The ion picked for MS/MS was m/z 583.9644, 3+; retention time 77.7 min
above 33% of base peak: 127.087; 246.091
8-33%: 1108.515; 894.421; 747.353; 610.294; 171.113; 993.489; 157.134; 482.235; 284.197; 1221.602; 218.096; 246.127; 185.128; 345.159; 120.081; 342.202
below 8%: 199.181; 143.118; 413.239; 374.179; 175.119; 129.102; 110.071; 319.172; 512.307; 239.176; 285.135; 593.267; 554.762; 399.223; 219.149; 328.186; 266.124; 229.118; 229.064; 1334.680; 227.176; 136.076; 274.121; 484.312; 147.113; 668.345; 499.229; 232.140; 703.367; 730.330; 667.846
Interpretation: (+43.01)-AMVALIDVFHQYSGR
Assignment confidence: high, 99%
Modifications: carbamylation on the N-terminus | Mass error: +2.6 ppm | Backbone bonds with an ion: 13 of 14 | From protein: Protein S100-B (S100B, P04271) | Location: 7-21 | Measured neutral mass: 1748.871 Da | Residues the ladder does not order: A1-M2
Peak identities: 175.119 -> y1 | 232.140 -> y2 | 319.172 -> y3 | 482.235 -> y4 | 610.294 -> y5 | 747.353 -> y6 | 374.179 -> y6²⁺ | 894.421 -> y7 | 993.489 -> y8 | 1108.515 -> y9 | 554.762 -> y9²⁺ | 1221.602 -> y10 | 1334.680 -> y11 | 667.846 -> y11²⁺ | 703.367 -> y12²⁺ | 246.091 -> b2 | 345.159 -> b3 | 593.267 -> y5-NH3 | 730.330 -> y6-NH3 | 218.096 -> a2 | 143.118 -> int VA-CO | 157.134 -> int AL-CO | 171.113 -> int VA | 185.128 -> int AL | 199.181 -> int LI-CO | 227.176 -> int LI | 229.118 -> int ID | 266.124 -> int HQ | 284.197 -> int VAL | 285.135 -> int FH | 328.186 -> int IDV | 342.202 -> int LID | 413.239 -> int ALID | 499.229 -> int DVFH | 110.071 -> immonium H | 120.081 -> immonium F | 136.076 -> immonium Y | 668.345 -> y11²⁺ isotope

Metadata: The sample was obtained from Homo sapiens. Sample details: clinical group: histologically normal; time: adult; material: frontal cortex; extract: SDS-PAGE gel protein fractionation; method: gel fractionation, LTQ Orbitrap Elite; fraction: 24. Proteolytic enzyme: trypsin. Method used for fragmentation: HCD.